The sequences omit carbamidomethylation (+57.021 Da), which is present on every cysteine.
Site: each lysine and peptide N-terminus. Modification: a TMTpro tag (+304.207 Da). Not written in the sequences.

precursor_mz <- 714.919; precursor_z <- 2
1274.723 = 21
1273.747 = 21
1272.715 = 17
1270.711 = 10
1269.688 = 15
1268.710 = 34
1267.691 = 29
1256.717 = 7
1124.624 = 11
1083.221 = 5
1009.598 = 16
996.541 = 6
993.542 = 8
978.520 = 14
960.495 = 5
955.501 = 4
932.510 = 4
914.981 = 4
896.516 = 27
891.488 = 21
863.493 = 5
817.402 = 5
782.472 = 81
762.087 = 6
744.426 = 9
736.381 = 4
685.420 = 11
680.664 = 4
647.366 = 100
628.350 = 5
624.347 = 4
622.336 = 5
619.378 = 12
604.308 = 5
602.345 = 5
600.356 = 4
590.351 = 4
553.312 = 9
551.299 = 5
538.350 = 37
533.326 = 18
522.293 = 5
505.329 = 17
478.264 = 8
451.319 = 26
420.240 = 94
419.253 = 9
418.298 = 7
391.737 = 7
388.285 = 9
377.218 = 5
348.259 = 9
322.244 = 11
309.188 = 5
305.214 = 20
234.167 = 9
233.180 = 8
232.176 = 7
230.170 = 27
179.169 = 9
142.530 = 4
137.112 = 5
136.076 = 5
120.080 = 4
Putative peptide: DINPFSK - 0.99
Formula: C53[13C]14H107N11[15N]4O18 | Monoisotopic mass: 1427.8270 Da | Intensity explained: 56% | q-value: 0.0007 | Source protein: Nuclear receptor coactivator 7 (NCOA7, Q8NI08) | Position in protein: 318-324 | Protein's organism: Homo sapiens | Observed mass: 1427.823 Da | Order not fixed by the main ion series: none
Marked peaks: [(120.080, "imm F"), (305.214, "whole tag"), (391.737, "y4++"), (420.240, "b1"), (451.319, "y1"), (505.329, "a2"), (533.326, "b2"), (538.350, "y2"), (619.378, "a3"), (647.366, "b3"), (685.420, "y3"), (744.426, "b4"), (782.472, "y4"), (863.493, "a5"), (891.488, "b5"), (896.516, "y5"), (978.520, "b6"), (1009.598, "y6")]

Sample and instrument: Sample organism: Homo sapiens. Sample details: run type: fraction series; material: spinal cord tissue; extract: high-pH reversed-phase peptide fraction; fraction: 06. Proteins were proteolysed with trypsin. Which instrument and fragmentation? Orbitrap Astral and HCD.